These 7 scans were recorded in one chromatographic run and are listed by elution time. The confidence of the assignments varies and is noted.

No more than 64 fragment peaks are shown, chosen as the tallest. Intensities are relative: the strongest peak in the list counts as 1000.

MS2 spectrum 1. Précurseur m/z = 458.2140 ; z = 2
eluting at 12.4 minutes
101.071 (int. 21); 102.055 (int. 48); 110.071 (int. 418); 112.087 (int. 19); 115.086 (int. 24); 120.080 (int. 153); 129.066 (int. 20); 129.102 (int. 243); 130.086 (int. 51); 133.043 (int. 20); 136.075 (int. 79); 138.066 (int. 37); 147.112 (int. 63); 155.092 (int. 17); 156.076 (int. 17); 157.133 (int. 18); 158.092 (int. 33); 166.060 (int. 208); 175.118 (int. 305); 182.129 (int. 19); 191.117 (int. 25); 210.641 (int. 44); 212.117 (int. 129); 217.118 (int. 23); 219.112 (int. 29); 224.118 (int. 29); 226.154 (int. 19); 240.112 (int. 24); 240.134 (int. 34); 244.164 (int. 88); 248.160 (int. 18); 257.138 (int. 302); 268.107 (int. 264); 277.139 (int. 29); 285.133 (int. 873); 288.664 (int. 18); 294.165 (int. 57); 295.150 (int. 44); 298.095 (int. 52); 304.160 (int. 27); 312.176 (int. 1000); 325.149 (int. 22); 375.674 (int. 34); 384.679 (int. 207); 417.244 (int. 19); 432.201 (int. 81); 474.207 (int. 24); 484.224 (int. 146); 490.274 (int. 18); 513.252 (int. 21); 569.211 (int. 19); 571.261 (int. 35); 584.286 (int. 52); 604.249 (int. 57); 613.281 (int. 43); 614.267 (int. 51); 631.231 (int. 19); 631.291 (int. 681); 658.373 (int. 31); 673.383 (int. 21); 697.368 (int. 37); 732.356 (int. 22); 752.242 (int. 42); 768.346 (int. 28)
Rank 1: FHFGDHR (0.99)
Chemical formula: C42H54N14O10
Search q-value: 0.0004
Order not shown by the fragments: G4-D5
Labelled peaks:
110.071  immonium H
112.087  immonium R-NH3
120.080  immonium F
158.092  y1-NH3
175.118  y1
257.138  a2
285.133  b2
294.165  y2-H2O
295.150  y2-NH3
312.176  y2
375.674  y6-H2O++
384.679  y6++
432.201  b3
484.224  y4
604.249  b5
613.281  y5-H2O
614.267  y5-NH3
631.291  y5
768.346  y6

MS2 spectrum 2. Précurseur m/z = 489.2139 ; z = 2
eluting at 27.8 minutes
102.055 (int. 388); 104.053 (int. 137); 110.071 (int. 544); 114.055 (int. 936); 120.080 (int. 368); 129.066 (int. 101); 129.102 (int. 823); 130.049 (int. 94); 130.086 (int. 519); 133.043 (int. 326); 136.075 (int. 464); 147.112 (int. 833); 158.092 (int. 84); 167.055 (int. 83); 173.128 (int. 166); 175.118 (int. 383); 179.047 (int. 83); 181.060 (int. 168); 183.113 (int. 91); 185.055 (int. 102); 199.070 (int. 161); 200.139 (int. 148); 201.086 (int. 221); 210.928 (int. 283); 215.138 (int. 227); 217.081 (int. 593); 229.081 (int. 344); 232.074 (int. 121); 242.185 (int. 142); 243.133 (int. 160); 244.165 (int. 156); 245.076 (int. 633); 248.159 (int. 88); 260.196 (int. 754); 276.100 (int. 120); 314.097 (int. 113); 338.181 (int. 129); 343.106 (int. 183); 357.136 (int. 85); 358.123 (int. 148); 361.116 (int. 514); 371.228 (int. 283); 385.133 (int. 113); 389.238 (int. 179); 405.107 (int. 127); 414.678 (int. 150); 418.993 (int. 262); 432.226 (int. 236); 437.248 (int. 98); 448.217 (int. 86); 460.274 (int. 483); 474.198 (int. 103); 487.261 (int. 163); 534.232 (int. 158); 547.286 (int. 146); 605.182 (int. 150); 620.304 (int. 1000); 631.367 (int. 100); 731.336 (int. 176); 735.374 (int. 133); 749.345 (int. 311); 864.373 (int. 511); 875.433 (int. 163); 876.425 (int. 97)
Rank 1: (+42.01)-ADEC(+57.02)AELK (0.99)
Chemical formula: C39H64N10O17S
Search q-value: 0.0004
Order not shown by the fragments: none
Labelled peaks:
102.055  immonium E
114.055  b1
129.102  y1-H2O
130.086  y1-NH3
133.043  immonium C(cam)
147.112  y1
201.086  a2
229.081  b2
242.185  y2-H2O
260.196  y2
343.106  internal-EC(+57.02)A-H2O
358.123  b3
361.116  internal-EC(+57.02)A
371.228  y3-H2O
389.238  y3
405.107  internal-DEC(+57.02)
460.274  y4
474.198  internal-C(+57.02)AEL
620.304  y5
731.336  y6-H2O
749.345  y6
864.373  y7

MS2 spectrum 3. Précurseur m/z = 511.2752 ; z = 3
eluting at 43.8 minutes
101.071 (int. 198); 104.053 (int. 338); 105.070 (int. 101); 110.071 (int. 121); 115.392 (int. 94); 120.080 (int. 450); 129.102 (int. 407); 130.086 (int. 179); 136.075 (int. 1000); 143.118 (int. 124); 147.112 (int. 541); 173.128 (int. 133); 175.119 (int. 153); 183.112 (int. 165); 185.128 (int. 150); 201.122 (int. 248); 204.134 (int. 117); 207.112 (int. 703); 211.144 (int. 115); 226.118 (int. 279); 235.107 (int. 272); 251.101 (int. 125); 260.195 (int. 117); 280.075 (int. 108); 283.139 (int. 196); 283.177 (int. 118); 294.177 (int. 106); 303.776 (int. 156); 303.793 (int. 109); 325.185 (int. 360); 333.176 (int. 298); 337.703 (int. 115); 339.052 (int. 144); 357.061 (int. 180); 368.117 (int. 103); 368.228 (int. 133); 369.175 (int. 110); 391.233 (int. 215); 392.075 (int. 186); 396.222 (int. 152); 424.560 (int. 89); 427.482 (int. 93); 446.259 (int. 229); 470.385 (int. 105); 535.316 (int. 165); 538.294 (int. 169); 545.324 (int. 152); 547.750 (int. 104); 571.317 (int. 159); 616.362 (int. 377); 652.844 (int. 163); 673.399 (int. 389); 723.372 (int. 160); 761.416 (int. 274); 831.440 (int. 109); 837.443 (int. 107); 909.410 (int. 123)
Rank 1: APGAIGAYSQAVIADK (0.99)
Chemical formula: C68H110N18O22
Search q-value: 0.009
Order not shown by the fragments: A1-G3, A4-A7, S9-Q10, A14-D15
Labelled peaks:
101.071  immonium Q
129.102  y1-H2O
130.086  y1-NH3
136.075  immonium Y
147.112  y1
226.118  b3
333.176  y3
396.222  internal-PGAIG
446.259  y4
538.294  b7
545.324  y5
616.362  y6
831.440  y8

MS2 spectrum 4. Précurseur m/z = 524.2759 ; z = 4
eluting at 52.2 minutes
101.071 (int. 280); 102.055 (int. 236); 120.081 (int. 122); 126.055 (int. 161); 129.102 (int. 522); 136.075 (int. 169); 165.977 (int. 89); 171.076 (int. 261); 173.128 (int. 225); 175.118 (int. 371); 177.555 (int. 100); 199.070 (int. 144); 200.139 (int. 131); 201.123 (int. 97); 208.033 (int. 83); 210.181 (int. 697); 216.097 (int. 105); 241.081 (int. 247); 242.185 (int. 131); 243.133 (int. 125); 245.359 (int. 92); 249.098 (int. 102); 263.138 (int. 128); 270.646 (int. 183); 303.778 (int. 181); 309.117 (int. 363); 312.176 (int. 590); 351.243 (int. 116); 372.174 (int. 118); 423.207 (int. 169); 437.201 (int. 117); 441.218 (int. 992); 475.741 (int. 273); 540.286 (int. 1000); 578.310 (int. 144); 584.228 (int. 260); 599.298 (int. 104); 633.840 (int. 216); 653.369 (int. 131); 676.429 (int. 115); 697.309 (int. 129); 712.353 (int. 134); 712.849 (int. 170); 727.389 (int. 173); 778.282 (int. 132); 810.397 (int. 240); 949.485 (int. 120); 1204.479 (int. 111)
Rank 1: QSQEEILKIEENLVEHR (0.90)
Chemical formula: C89H148N26O32
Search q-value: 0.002
Order not shown by the fragments: Q1-S2, Q3-L7, K8-N12
Labelled peaks:
101.071  a1
102.055  immonium E
175.118  y1
199.070  b2-NH3
216.097  b2
242.185  internal-LK
243.133  internal-EI
270.646  y4++
312.176  y2
372.174  internal-EEI
423.207  y3-H2O
441.218  y3
540.286  y4
584.228  b5-H2O
633.840  y10++
653.369  y5
697.309  b6-H2O
712.353  b12-H2O++
712.849  b12-NH3++
810.397  b7-H2O

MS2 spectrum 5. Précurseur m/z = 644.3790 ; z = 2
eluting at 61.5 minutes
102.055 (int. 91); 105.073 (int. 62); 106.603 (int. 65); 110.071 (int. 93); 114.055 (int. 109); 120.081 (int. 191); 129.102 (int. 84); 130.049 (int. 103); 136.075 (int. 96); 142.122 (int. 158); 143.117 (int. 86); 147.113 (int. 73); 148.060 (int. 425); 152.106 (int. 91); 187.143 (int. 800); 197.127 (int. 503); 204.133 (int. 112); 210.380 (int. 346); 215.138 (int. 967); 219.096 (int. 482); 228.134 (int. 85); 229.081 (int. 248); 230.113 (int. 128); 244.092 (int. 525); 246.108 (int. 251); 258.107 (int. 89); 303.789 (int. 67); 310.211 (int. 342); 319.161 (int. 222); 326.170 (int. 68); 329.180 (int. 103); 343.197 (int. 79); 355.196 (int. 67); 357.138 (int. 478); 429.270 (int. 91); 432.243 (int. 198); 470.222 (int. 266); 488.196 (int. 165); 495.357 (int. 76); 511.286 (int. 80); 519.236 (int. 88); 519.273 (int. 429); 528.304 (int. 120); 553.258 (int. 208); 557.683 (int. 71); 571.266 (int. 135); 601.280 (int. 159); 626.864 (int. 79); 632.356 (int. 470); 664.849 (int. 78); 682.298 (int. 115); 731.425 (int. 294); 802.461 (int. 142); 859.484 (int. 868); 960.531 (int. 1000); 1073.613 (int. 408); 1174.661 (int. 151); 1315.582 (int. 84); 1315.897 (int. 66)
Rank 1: LTLTGAVLSLDGK (0.99)
Chemical formula: C57H102N14O19
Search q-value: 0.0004
Order not shown by the fragments: none
Labelled peaks:
129.102  y1-H2O
147.113  y1
187.143  a2
197.127  b2-H2O
204.133  y2
215.138  b2
228.134  internal-GAV
230.113  internal-TGA
310.211  b3-H2O
319.161  y3
329.180  internal-TGAV
343.197  internal-LTGA
429.270  b4
432.243  y4
519.273  y5
528.304  y11-H2O++
632.356  y6
731.425  y7
802.461  y8
859.484  y9
960.531  y10
1073.613  y11
1174.661  y12

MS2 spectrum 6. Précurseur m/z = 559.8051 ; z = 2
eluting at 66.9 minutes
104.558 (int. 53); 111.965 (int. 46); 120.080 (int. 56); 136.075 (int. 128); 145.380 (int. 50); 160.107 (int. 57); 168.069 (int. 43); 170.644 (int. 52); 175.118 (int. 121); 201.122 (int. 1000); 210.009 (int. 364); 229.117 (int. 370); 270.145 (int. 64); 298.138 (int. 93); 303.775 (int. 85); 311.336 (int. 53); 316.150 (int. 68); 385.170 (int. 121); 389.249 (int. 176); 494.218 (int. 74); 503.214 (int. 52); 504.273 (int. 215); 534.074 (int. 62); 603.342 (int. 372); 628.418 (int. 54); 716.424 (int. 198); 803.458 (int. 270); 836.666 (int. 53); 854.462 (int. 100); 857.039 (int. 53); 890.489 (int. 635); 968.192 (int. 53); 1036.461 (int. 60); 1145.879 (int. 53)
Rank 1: DLSSLVDTLR (0.99)
Chemical formula: C47H83N13O18
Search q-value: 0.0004
Order not shown by the fragments: D1-L2, T8-L9
Labelled peaks:
175.118  y1
201.122  a2
229.117  b2
298.138  b3-H2O
316.150  b3
385.170  b4-H2O
389.249  y3
504.273  y4
603.342  y5
716.424  y6
803.458  y7
890.489  y8

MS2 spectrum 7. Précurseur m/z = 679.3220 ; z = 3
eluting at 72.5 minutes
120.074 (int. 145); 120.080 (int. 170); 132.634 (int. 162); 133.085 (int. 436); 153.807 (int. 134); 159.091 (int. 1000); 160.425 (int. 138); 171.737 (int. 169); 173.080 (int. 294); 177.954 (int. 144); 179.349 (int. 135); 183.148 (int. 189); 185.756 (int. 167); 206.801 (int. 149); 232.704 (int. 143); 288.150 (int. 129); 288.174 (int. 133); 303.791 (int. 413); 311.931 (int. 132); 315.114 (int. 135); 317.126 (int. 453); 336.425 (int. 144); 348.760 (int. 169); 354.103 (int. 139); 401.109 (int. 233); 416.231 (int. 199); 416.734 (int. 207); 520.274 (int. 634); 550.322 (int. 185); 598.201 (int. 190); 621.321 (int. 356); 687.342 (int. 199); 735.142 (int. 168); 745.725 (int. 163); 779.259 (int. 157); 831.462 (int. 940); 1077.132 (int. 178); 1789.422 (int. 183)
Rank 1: C(+57.02)GVIGEVGC(+57.02)SWPLTPFEK (0.60)
Labelled peaks:
120.080  immonium F
159.091  immonium W
317.126  b3
416.231  y7++
416.734  y7++ 13C
520.274  y4
621.321  y5
831.462  y7

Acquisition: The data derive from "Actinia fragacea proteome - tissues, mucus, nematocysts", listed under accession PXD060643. This sample is of Actinia fragacea origin. Conditions of this sample: extract: SDT buffer protein extract, trypsin digest. Enzyme used for proteolysis: trypsin. Tandem mass spectra were obtained on Q Exactive HF by means of HCD fragmentation.